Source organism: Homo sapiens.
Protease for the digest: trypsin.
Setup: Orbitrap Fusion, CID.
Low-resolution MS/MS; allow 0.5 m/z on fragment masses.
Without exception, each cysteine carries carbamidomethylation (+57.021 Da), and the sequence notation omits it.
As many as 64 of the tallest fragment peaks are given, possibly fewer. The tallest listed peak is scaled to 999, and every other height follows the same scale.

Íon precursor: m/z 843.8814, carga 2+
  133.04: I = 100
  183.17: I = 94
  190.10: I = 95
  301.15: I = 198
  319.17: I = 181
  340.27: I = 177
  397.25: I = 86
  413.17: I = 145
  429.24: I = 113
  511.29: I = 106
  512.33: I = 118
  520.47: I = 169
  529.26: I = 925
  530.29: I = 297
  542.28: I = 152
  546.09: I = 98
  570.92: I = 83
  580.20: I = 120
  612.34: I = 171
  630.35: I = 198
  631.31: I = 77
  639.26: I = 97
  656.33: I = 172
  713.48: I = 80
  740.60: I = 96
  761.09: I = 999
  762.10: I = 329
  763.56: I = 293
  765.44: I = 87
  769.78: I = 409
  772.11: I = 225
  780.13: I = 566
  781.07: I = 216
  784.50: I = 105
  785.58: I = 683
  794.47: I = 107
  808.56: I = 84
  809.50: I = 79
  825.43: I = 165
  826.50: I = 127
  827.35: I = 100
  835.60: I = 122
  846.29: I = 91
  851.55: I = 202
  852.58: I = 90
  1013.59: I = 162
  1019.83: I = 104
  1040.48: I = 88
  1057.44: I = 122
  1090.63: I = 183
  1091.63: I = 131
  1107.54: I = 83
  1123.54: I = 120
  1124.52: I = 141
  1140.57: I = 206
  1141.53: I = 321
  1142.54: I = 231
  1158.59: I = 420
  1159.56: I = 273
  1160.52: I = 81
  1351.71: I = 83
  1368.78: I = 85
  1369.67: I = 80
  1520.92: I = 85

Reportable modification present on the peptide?
Nope.

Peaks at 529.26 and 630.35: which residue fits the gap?
The gap comes to 101.09. The residue that fits is threonine (T), residue mass 101.05.

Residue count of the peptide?
The peptide is 16 residues long.

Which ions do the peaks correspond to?
133.04: y_1 +N, 190.10: y_2 +G, 319.17: y_3 +E, 529.26: y_5 +PI, 630.35: y_6 +T, 301.15: b_3 +NEG, 429.24: b_4 +Q, 542.28: b_5 +L, 656.33: b_6 +N, 713.48: b_7 +G, 1057.44: b_10 +ETN, 1158.59: b_11 +T, 511.29: y_5-18, 512.33: y_5-17, 612.34: y_6-18, 639.26: b_6-17, 825.43: b_8-17, 1040.48: b_10-17, 1140.57: b_11-18, 1141.53: b_11-17, 1351.71: b_13-17, 530.29: y_5 iso1, 631.31: y_6 iso1, 1142.54: b_11-17 iso1, 1159.56: b_11 iso1

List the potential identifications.
NEGQLNGETNTPIEGN (99%)

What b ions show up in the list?
b3, b4, b5, b6, b7, b10 and b11.

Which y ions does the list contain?
y1, y2, y3, y5 and y6.

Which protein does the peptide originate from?
Protein SON (SON, P18583), residues 29 to 44.